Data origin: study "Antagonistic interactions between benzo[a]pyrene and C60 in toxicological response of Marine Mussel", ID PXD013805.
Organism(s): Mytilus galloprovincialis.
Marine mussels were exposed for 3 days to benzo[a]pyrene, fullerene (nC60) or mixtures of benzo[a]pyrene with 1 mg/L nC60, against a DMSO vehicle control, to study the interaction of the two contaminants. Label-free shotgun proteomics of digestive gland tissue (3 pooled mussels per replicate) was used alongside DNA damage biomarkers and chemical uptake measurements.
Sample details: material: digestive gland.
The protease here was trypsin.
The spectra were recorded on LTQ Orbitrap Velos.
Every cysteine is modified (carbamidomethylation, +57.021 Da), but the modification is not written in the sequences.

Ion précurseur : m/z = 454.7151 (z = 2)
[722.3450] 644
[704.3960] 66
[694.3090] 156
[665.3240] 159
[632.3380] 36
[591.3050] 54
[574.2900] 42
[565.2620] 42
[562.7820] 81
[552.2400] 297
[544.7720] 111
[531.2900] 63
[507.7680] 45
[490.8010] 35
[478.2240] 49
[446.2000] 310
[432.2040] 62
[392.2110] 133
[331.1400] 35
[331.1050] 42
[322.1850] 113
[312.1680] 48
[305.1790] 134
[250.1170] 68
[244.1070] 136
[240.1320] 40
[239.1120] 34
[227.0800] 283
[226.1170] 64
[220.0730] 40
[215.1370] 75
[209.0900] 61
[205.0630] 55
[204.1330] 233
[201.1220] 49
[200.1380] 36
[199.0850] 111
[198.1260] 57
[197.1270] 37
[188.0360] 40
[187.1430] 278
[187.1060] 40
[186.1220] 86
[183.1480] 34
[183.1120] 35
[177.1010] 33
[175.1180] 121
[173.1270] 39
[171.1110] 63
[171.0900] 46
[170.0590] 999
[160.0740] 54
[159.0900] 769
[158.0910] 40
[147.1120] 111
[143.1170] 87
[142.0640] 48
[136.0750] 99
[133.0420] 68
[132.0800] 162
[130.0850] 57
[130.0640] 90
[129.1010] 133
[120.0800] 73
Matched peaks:
mz,ion
159.0900,Imm-W
722.3450,y7
446.2000,parent-17(2+)
552.2400,y5
204.1330,y2
665.3240,y6
244.1070,b2
305.1790,y3
129.1010,y1-18
392.2110,y4
147.1120,y1
186.1220,y2-18
133.0420,Imm-C(cam)
130.0850,y1-17
187.1060,y2-17
331.1400,internal-GIC
What it could be:
#1 WGICSTGK	0.99
Mods: only the fixed ones; Matched intensity: 43%; Bond coverage: 7 of 7; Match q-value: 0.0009; Precursor neutral mass: 907.416 Da; Order not fixed by the main ion series: none